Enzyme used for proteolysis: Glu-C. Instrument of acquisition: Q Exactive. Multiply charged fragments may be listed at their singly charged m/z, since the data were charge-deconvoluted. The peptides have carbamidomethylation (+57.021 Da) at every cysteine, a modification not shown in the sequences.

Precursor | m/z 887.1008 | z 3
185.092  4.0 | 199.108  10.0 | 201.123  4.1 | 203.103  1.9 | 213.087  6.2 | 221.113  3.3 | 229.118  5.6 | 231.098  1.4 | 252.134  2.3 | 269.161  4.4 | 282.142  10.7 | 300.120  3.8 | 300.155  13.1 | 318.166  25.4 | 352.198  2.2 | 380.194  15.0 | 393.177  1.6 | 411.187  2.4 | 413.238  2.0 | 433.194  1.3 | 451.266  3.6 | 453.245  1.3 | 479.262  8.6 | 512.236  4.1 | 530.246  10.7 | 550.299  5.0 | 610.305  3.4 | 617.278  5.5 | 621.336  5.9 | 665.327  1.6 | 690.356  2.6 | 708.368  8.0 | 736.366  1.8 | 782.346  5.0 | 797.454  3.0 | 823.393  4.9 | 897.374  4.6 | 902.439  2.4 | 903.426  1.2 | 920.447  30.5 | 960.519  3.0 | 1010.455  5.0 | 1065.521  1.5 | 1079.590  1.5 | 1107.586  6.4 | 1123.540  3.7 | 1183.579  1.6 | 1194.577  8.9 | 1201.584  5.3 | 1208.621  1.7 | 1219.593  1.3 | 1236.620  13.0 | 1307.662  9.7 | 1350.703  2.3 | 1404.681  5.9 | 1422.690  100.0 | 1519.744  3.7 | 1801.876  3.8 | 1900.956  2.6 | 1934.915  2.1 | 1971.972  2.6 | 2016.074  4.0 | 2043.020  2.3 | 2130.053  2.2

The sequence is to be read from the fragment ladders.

Precursor neutral mass is 2658.281 Da (m/z 887.1008, charge state 3+).

y ions in order from the C-terminus, measured from water plus a proton (19.018):
y2 221.113: +202.095 = tentatively A + M, or T + T, order unknown
y3 318.166: +97.053 = P
y4 433.194: +115.028 = D
y5 530.246: +97.052 = P
y6 617.278: +87.032 = S
Gap between the last y ion and the whole peptide (MH+): 2042.01 = an unassigned stretch

The b-ion series, read from the N-terminus, with a start of 1.007 (one proton):
b2 229.118: +228.111 = tentatively D + L/I, or E + V, or M + P, order unknown
b3 300.155: +71.037 = A
b4 413.238: +113.083 = L/I
b 797.454: +384.216 = an unassigned stretch
b 960.519: +163.065 = Y
b 1107.586: +147.067 = F
b 1236.620: +129.034 = E
b 1307.662: +71.042 = A
b 1422.690: +115.028 = D
b 1519.744: +97.054 = P
b 1801.876: +282.132 = an unassigned stretch
b 1900.956: +99.080 = V
b 2043.020: +142.064 = tentatively A + A
b 2130.053: +87.033 = S

What the steps support is <228.111>AL<384.216>YFEADP<282.132>V<142.064>SPDP<202.095>; they leave the rest open. Read L as L or I.

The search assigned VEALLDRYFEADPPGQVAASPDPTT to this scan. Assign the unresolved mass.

VE weighs 228.111, for the gap of 228.111.
LDR weighs 384.212, for the gap of 384.216.
PGQ weighs 282.133, for the gap of 282.132.
AA weighs 142.074, for the gap of 142.064.
TT weighs 202.095, for the gap of 202.095.
Calculated mass 2658.281 Da; observed 2658.281 Da.

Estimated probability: 0.99
Fragment assignments: 185.092 (SP internal); 199.108 (PT internal); 201.123 (a2); 203.103 (y2-H2O); 213.087 (DP internal); 221.113 (y2); 229.118 (b2); 252.134 (PPG internal); 282.142 (b3-H2O); 300.120 (SPD internal); 300.155 (b3); 318.166 (y3); 380.194 (PPGQ internal); 411.187 (PDPT internal); 413.238 (b4); 433.194 (y4); 453.245 (PGQVA internal); 479.262 (PPGQV internal); 512.236 (y5-H2O); 530.246 (y5); 550.299 (PPGQVA internal); 610.305 (b10-NH3 2+); 617.278 (y6); 797.454 (b7); 960.519 (b8); 1065.521 (b20 2+); 1079.590 (a9); 1107.586 (b9); 1219.593 (b10-NH3); 1236.620 (b10); 1307.662 (b11); 1404.681 (b12-H2O); 1422.690 (b12); 1519.744 (b13); 1801.876 (b16); 1900.956 (b17); 1971.972 (b18); 2043.020 (b19); 2130.053 (b20)